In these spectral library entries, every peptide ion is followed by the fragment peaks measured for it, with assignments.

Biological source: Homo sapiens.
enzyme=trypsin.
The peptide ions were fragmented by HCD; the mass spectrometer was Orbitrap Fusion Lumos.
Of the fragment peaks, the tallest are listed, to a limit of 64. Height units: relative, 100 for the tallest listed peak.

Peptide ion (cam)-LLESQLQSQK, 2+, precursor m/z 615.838
129.101[35] <y1-H2O> | 129.106[5] | 130.086[6] <y1-NH3> | 131.080[6] | 132.448[5] | 136.075[9]
138.985[6] | 143.117[80] <a1> | 147.112[9] <y1> | 171.112[8] <b1> | 175.118[12] | 185.127[7]
185.163[13] | 186.122[6] | 192.610[6] | 229.117[8] | 243.132[7] <int(LE)> | 244.165[10]
256.200[100] <a2> | 258.144[8] <y2-NH3> | 284.195[35] <b2> | 288.721[7] | 334.688[10] | 362.202[13] <y3>
365.969[8] | 399.080[8] | 402.911[7] | 413.238[18] <b3> | 490.259[20] <y4> | 502.809[7]
579.221[7] | 580.305[12] | 594.252[9] | 603.343[11] <y5> | 607.310[9] | 636.816[8]
646.341[8] | 668.366[12] | 731.398[9] <y6> | 735.457[8] | 818.432[32] <y7> | 839.394[20]
849.569[9] | 853.379[8] | 889.415[14] | 929.460[13] <y8-H2O> | 947.473[93] <y8> | 964.160[8]
1060.559[14] <y9> | 1061.556[15] <y9 iso1>
Certainty: 0.85